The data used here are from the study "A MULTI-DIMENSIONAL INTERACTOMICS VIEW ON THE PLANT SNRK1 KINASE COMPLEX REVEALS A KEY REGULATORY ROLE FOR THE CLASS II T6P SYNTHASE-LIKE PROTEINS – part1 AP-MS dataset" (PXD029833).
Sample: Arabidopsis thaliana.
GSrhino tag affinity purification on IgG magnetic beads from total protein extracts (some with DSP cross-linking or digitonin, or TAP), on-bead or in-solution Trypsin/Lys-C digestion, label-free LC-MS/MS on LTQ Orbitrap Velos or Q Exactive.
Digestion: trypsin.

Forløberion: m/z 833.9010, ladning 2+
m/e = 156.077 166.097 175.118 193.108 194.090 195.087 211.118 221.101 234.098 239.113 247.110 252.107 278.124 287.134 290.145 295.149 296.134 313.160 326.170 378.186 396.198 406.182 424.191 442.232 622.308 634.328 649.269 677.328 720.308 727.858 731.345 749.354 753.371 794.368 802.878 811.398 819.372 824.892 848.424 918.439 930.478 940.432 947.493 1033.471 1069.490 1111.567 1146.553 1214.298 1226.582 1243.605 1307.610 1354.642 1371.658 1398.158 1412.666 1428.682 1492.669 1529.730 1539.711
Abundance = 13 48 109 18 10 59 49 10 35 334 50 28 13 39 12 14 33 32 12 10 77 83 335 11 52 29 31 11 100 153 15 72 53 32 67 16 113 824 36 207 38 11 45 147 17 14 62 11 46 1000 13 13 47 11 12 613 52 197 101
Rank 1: HTGQPLDVVANNMDR (0.99)
Modifications: none; Calculated monoisotopic mass: 1665.7893 Da; Cleavages seen: 12 of 14; Measured neutral mass: 1665.787 Da; Order not fixed by the main ion series: N11-M13
Assignments: 175.118 -> y1, 290.145 -> y2, 649.269 -> y5, 720.308 -> y6, 819.372 -> y7, 918.439 -> y8, 1033.471 -> y9, 1146.553 -> y10, 1243.605 -> y11, 622.308 -> y11^2, 1371.658 -> y12, 1428.682 -> y13, 1529.730 -> y14, 239.113 -> b2, 296.134 -> b3, 424.191 -> b4, 634.328 -> b6, 749.354 -> b7, 848.424 -> b8, 947.493 -> b9, 1492.669 -> b14, 1226.582 -> y11-NH3, 1354.642 -> y12-NH3, 677.328 -> y12-H2O^2, 221.101 -> b2-H2O, 278.124 -> b3-H2O, 406.182 -> b4-H2O, 731.345 -> b7-H2O, 211.118 -> a2, 396.198 -> a4, 824.892 -> precursor-H2O^2, 287.134 -> internal TGQ, 326.170 -> internal PLD